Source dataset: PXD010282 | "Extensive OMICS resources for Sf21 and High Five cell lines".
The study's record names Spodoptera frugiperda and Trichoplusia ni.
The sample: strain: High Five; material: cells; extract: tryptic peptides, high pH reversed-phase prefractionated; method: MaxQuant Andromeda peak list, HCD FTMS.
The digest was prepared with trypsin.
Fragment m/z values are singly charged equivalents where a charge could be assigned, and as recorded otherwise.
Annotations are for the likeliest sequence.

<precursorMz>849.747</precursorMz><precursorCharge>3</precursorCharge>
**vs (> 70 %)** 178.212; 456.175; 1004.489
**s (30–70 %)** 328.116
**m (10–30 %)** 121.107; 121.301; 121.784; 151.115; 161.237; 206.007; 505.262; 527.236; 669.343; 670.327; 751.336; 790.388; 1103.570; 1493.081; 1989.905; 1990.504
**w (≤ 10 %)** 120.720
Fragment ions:
505.262: y5
790.388: y8
1004.489: y10
1103.570: y11
669.343: b6-H2O
670.327: b6-NH3
Sequence: QVTLNMLNASENEVDVDGLSGDVK, probability 60%
Measured neutral mass: 2546.219 Da